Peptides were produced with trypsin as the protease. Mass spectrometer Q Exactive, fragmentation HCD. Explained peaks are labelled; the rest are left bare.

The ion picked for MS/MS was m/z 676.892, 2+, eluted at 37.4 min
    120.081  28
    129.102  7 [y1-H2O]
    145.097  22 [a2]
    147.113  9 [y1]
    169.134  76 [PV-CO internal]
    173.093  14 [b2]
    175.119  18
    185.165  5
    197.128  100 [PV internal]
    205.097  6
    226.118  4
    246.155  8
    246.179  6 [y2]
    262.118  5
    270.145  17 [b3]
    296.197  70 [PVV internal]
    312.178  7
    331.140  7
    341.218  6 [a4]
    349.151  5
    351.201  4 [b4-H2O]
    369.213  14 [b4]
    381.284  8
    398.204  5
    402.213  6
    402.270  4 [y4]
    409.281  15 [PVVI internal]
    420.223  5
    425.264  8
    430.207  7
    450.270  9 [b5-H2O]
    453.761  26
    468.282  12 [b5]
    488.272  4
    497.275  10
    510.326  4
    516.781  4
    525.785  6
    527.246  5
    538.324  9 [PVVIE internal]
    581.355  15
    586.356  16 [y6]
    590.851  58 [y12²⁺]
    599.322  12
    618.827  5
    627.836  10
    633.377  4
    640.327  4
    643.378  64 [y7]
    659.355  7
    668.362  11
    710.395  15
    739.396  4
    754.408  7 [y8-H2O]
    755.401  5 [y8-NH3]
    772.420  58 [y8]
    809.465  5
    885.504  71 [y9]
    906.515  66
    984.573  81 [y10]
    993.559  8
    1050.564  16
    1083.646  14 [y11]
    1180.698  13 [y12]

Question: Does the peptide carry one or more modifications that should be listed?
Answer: Nope.

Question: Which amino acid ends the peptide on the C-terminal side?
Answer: It is lysine (K).

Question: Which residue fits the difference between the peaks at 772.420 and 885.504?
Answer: Observed difference: 113.084. Matching residue: leucine or isoleucine (L/I). Residue mass: 113.084.

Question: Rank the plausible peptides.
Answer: {"TAPVVIEGPSGVVK": "confident, 99%"}
Likely also present: VGFGSPVEGVLHR, charge 2, m/z 677.37; its peaks: 175.119 [y1] | 312.178 [y2] | 425.264 [y3] | 581.355 [y5] | 710.395 [y6] | 809.465 [y7] | 906.515 [y8] | 1050.564 [y10]